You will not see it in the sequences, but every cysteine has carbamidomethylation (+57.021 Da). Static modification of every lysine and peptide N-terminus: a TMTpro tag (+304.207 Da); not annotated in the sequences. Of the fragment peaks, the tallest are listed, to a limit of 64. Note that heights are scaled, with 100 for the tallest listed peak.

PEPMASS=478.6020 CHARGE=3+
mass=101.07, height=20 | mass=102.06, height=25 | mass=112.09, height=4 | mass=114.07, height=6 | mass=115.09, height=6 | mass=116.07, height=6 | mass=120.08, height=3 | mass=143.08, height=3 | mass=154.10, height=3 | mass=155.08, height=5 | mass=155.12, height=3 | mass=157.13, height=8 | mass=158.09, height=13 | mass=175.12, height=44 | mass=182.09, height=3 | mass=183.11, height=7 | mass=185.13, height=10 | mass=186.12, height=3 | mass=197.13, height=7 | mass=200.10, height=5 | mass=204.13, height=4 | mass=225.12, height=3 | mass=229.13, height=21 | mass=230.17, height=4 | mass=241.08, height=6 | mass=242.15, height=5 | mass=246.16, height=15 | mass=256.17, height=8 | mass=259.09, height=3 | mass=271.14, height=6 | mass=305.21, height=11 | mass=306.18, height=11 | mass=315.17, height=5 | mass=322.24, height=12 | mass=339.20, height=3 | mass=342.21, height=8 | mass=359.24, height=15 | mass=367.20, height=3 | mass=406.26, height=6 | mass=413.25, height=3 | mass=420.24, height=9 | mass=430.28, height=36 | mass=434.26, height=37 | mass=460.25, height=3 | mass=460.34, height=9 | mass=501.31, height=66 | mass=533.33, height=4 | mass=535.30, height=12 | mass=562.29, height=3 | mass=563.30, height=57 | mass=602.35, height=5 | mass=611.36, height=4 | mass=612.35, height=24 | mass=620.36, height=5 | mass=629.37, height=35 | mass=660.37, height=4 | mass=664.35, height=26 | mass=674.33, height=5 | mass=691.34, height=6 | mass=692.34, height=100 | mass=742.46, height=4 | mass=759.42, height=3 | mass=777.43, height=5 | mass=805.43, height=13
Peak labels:
175.12 → y1
246.16 → y2
359.24 → y3
430.28 → y4
501.31 → y5
629.37 → y6
742.46 → y7
434.26 → b1
563.30 → b2
692.34 → b3
805.43 → b4
158.09 → y1-NH3
229.13 → y2-NH3
342.21 → y3-NH3
413.25 → y4-NH3
612.35 → y6-NH3
674.33 → b3-H2O
406.26 → a1
535.30 → a2
664.35 → a3
777.43 → a4
115.09 → internal AA-CO
143.08 → internal AA
157.13 → internal AL-CO
185.13 → internal AL
200.10 → internal QA
241.08 → internal EE-H2O
242.15 → internal LQ
256.17 → internal AAL
259.09 → internal EE
271.14 → internal QAA
101.07 → imm. Q
102.06 → imm. E
112.09 → imm. R-NH3
305.21 → tag ion
Peptide candidates: {"EEELQAALAR": "99%"}
Modifications: only the fixed ones; Calculated mass: 1432.7846 Da; Mass error: -0.3 ppm; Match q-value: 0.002; Order not shown by the fragments: none

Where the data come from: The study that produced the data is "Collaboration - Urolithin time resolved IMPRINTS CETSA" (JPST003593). Sample source (organism): Homo sapiens. Experimental condition: strain: HEK293; material: cells; fraction: 2. Proteolytic enzyme: trypsin. Instrument used: Q Exactive. Fragmentation used: HCD.